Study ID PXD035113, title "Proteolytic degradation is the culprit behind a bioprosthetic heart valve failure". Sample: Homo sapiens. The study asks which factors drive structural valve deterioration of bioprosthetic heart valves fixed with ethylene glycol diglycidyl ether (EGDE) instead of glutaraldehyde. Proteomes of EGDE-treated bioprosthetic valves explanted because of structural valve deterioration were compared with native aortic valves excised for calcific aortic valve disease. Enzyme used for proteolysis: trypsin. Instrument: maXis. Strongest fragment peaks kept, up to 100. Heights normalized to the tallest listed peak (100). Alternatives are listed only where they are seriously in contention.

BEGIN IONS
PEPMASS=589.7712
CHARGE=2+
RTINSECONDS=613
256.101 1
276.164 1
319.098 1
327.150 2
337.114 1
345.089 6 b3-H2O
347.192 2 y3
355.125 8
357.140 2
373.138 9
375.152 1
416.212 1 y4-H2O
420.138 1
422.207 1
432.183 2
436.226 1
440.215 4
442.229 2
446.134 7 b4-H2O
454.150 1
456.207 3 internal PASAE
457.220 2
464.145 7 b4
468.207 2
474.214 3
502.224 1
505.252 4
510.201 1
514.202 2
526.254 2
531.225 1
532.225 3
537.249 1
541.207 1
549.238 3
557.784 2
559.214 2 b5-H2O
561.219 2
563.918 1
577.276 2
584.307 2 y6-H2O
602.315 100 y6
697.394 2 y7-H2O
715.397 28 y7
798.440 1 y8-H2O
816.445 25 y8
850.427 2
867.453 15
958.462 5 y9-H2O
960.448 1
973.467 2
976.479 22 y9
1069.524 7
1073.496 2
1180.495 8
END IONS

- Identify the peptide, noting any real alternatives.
  DSC(+57.02)TLPASAEK 99%